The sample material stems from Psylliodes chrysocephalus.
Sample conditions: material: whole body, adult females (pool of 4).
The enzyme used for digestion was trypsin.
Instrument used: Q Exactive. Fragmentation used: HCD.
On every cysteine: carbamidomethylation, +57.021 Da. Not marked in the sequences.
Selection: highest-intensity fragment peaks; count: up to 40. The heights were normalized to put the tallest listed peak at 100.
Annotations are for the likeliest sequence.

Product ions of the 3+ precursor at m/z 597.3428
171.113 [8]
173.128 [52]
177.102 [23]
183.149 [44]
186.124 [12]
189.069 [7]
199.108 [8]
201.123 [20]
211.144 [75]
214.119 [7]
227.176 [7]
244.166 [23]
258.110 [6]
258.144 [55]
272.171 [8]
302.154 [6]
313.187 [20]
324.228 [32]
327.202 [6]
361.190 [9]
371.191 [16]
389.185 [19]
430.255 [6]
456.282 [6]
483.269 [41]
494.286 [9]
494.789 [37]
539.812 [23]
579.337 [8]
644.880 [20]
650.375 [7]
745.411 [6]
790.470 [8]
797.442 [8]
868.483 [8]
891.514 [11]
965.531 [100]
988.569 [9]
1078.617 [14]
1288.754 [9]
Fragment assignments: y2 +PR = 272.17 | y5 +GHL = 579.34 | y6 +A = 650.38 | y7 +F = 797.44 | y8 +A = 868.48 | y9 +P = 965.53 | y9++ = 483.27 | y10 +L = 1078.62 | y10++ = 539.81 | y12 +PI = 1288.75 | y12++ = 644.88 | b2 +SL = 201.12 | b3 +G = 258.14 | b4 +M = 389.19 | a2 = 173.13 | a4 = 361.19 | internal-LG = 171.11 | internal-IP-CO = 183.15 | internal-GM = 189.07 | internal-IP = 211.14 | internal-IL = 227.18 | internal-LGM = 302.15 | internal-IPI = 324.23
Interpretation: SLGMIPILPAFAGHLPR
Probability correct: 0.99
Close rivals: none in contention
Formula: C84H136N22O19S
Theoretical neutral mass: 1789.0073 Da
Bond coverage: 11 of 16
Taxon: Psylliodes chrysocephalus